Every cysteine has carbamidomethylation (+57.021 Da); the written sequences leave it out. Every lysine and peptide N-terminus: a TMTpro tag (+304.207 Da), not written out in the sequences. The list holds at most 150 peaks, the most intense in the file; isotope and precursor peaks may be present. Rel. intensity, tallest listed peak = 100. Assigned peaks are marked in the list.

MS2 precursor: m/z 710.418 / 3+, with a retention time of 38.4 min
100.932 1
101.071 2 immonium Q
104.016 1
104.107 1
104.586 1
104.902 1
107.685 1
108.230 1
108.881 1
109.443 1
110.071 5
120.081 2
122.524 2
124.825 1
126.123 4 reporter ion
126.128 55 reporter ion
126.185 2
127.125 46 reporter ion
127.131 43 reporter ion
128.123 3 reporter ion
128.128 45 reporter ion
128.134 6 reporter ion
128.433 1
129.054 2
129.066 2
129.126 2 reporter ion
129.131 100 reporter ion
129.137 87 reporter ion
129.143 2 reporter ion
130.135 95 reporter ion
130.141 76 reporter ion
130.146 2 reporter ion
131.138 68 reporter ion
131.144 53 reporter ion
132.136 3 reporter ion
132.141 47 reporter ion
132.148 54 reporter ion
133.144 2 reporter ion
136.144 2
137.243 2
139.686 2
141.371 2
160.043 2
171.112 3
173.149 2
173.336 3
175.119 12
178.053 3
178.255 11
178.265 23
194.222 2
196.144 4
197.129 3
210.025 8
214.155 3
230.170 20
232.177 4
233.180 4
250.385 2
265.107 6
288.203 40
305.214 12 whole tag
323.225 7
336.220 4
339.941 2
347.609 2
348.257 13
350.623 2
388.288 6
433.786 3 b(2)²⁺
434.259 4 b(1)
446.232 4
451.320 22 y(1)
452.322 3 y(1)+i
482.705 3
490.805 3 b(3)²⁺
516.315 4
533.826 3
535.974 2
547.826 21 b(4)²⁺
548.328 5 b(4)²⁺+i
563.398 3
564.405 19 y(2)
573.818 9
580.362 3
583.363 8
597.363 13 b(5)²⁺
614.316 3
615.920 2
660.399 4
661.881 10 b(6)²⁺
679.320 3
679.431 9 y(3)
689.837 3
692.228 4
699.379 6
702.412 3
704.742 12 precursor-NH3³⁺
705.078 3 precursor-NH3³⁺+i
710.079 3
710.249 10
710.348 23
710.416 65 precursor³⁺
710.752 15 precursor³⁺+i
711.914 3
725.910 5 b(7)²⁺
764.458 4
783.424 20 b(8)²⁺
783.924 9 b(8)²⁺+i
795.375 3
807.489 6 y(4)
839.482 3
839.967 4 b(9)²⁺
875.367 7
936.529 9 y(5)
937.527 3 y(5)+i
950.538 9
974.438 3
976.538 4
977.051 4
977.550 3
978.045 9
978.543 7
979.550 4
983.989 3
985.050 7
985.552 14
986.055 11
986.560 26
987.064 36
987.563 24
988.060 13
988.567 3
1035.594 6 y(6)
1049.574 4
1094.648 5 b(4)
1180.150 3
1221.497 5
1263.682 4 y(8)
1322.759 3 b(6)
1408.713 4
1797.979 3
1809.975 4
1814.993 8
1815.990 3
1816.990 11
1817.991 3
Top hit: EKNNVEQDLK, 99%
Mods: only the fixed ones
Monoisotopic mass: 2128.2310 Da
Backbone bonds with an ion: 9 of 9
Taxon: Mus musculus
Residues whose order the peaks leave open: none

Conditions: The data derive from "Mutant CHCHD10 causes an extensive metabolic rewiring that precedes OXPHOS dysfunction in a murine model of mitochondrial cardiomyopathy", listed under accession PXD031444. Sample organism: Mus musculus. The peptides result from digestion with trypsin. The measurements used Orbitrap Fusion Lumos as the mass spectrometer and HCD for fragmentation.